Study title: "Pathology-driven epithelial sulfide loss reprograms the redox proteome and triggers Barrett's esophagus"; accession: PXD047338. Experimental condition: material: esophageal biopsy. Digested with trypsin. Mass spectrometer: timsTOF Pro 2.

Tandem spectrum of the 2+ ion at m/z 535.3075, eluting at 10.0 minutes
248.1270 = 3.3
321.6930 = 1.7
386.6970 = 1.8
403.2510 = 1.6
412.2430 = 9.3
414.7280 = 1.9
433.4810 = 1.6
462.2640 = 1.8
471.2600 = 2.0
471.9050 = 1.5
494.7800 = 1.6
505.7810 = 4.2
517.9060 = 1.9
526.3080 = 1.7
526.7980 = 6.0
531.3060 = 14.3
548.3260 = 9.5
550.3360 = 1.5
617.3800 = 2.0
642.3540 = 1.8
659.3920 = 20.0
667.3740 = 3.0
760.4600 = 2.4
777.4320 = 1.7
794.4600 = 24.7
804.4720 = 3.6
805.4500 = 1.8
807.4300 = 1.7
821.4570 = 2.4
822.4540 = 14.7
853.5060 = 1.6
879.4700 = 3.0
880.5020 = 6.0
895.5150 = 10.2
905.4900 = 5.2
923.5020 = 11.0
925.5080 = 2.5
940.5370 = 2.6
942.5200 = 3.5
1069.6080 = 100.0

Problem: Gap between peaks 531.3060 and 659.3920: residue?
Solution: The spacing comes out at 128.0860. That corresponds to lysine (K), residue mass 128.0950.

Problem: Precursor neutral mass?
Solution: From (m/z − 1.00728) × 2 we get 1068.600 Da.

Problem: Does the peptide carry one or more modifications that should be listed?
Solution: The answer is no.

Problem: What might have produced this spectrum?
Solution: RVFQKYTK
Confidence: 0.98

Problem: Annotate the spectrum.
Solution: 667.3740 is y5+ | 403.2510 is b3+ | 531.3060 is b4+ | 659.3920 is b5+ | 822.4540 is b6+ | 923.5020 is b7+ | 462.2640 is b7++ | 895.5150 is y7-H2O+ | 321.6930 is b5-NH3++ | 805.4500 is b6-NH3+ | 905.4900 is b7-H2O+ | 794.4600 is a6+ | 526.3080 is precursor-H2O++ | 526.7980 is precursor-NH3++ | 1069.6080 is precursor+

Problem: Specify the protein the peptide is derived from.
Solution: Annexin A1 (ANXA1, P04083), residues 235 to 242.

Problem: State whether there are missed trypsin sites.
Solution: 2, after R1 and K5.

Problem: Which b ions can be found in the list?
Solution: b3, b4, b5, b6 and b7.

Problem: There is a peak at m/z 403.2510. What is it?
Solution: m/z 403.2510 is identified as b3+, representing the first 3 residues (RVF), charge 1+.